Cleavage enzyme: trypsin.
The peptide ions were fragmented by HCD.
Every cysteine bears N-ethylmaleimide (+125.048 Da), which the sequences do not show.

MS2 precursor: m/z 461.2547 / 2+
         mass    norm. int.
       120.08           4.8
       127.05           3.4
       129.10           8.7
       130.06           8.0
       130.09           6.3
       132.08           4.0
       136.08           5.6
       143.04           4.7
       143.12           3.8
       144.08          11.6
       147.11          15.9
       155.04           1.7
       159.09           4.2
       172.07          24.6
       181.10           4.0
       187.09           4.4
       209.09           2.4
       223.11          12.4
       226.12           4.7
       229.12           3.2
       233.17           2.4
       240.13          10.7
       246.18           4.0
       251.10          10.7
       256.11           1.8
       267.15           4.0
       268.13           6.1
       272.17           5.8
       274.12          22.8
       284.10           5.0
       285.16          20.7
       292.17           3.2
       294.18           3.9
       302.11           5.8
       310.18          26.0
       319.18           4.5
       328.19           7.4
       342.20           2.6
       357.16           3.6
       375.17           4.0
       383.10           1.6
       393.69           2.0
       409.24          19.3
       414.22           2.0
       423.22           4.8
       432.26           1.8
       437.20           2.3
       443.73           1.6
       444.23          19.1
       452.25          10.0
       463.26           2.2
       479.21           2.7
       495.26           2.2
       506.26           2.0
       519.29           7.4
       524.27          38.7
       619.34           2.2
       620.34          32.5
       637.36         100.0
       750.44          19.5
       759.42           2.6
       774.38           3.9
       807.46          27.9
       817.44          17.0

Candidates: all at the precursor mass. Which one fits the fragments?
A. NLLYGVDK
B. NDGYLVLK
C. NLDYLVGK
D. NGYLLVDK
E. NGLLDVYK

E
Matched b and y ion counts: 2 for A, 2 for B, 2 for C, 4 for D and 10 for E.

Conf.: 99%
Annotation: 129.10 y1-H2O, 130.09 y1-NH3, 136.08 immonium Y, 144.08 a2, 147.11 y1, 155.04 b2-NH3, 172.07 b2, 229.12 internal LD, 267.15 b3-H2O, 268.13 b3-NH3, 285.16 b3, 292.17 y2-H2O, 310.18 y2, 319.18 y5^2, 328.19 internal LDV, 342.20 internal LLD, 409.24 y3, 452.25 prec-H2O^2, 495.26 b5-H2O, 506.26 y4-H2O, 524.27 y4, 619.34 y5-H2O, 637.36 y5, 750.44 y6, 807.46 y7